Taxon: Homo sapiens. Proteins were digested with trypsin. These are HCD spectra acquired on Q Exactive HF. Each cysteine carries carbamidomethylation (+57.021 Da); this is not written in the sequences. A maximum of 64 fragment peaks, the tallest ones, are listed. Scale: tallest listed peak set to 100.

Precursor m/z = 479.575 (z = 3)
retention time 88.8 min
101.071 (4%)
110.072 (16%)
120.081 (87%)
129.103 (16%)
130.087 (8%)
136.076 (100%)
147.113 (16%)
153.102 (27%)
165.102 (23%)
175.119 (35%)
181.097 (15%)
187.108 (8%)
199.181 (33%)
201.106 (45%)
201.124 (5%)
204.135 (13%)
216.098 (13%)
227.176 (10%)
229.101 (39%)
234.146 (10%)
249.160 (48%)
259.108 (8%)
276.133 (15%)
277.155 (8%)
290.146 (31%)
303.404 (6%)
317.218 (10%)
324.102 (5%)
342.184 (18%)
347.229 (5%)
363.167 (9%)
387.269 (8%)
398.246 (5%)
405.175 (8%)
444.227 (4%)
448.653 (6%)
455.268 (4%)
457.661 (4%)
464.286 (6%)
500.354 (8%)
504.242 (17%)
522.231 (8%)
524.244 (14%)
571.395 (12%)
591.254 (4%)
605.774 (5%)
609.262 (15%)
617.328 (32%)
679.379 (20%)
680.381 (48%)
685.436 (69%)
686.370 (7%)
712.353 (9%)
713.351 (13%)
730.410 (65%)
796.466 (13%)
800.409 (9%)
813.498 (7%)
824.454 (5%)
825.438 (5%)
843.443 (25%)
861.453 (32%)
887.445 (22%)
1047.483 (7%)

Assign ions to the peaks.
y1 +R at 175.119, y6 at 686.370, y7 +N at 800.409, y8 +S at 887.445, y8²⁺ at 444.227, y9 +C at 1047.483, y9²⁺ at 524.244, y10²⁺ +Y at 605.774, b2 +LL at 227.176, a2 at 199.181, Imm-H at 110.072, Imm-F at 120.081, Imm-Y at 136.076

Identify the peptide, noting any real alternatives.
LLYCSNGGHFLR
How sure: confident, 99%
Likely interfering peptide: SRYDSIDSYLSK [z=3] - y1 at 147.113, y2 at 234.146, y3 at 347.229, b4 at 522.231, b5 at 609.262, y6 at 712.353, y7 at 825.438